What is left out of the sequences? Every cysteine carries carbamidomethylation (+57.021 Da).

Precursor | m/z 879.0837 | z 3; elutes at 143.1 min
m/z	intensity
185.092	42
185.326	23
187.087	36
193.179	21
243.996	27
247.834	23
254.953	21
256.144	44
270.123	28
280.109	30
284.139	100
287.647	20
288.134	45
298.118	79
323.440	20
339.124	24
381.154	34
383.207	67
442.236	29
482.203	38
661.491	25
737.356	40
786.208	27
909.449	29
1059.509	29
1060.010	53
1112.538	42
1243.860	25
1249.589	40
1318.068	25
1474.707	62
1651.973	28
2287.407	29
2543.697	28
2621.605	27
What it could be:
  EWTTPWVFNPQHFLDQNSNFK	strong
PTMs: none
Formula: C124H167N31O34
Monoisotopic mass: 2634.2292 Da
Precursor mass error: +0.0 ppm
Explained intensity: 36%
Observed mass: 2634.229 Da
Ion assignments:
288.134	a2
298.118	b2-H2O
383.207	int(PWV)
737.356	y6
1059.509	y17^2
1060.010	y17^2 13C
1112.538	y9
1249.589	y10
1474.707	y12

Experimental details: The origin of the sample is Sparus aurata. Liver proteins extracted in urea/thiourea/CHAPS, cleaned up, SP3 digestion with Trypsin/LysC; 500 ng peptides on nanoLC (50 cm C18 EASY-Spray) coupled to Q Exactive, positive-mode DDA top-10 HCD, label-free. Sample details: material: liver; trial: net handling; time: 45 days. The protein sample was treated with trypsin for digestion. Tandem mass spectra were obtained on Q Exactive.